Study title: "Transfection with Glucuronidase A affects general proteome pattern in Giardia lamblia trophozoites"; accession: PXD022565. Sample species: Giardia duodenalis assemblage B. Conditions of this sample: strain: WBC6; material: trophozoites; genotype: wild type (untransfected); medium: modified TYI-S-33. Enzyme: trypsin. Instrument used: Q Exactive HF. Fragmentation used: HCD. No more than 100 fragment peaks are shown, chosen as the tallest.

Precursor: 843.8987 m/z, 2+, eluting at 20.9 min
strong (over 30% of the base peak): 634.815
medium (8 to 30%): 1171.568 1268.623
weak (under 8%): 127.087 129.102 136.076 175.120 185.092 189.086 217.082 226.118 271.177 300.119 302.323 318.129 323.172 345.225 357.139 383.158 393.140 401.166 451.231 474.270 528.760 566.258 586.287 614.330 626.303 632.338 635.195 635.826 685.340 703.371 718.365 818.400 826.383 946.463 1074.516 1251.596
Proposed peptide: STTETGRYMGEWLR
Certainty: about even, 55%
Fragment matches: 634.82 is y10++, 1268.62 is y10, 401.17 is b4-H2O, 586.29 is y4-NH3, 175.12 is y1, 626.30 is y10-NH3++, 136.08 is imm. Y, 189.09 is b2, 1251.60 is y10-NH3, 271.18 is y2-NH3